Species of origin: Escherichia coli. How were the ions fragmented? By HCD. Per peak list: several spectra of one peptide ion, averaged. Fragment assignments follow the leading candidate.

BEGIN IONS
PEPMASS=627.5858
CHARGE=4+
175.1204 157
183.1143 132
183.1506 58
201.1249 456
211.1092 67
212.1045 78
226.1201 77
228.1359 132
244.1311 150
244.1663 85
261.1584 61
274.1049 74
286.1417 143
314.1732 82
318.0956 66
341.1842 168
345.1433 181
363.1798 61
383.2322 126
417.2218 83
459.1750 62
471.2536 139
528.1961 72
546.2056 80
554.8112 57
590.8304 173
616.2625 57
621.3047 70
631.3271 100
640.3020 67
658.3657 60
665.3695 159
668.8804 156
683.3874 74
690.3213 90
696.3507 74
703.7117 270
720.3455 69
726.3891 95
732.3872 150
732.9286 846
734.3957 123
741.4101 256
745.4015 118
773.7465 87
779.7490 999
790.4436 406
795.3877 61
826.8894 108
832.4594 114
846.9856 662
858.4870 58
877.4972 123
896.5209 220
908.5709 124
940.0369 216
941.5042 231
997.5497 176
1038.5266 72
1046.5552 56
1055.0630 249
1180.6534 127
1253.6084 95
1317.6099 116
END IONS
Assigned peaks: y_1 175.1204 | y_6 658.3657 | y_7 745.4015 | y_8 858.4870 | y_11 1180.6534 | y_11^2 590.8304 | y_12^2 668.8804 | y_13^2 732.9286 | y_14^2 790.4436 | y_15^2 846.9856 | y_16^2 896.5209 | y_17^2 940.0369 | y_18^2 997.5497 | y_18^3 665.3695 | y_19^2 1055.0630 | y_19^3 703.7117 | y_20^3 741.4101 | y_21^3 779.7490 | b_3 286.1417 | b_20^2 1046.5552 | internal-LS-18 183.1143 | internal-LS 201.1249 | internal-PQ 226.1201 | internal-DK 244.1311 | internal-DDS 318.0956 | internal-DLDD 459.1750
Call: AVDLDDSVLDKRPPQLSGGQLQR
Match confidence: firm, 99%
Formula: C106H179N33O37; Calculated mass: 2506.3140 Da; Protein match: Nickel import ATP-binding protein NikE (nikE, P33594); Stretches of unproven order: A1-V2, P13-Q15, G18-Q20, L21-Q22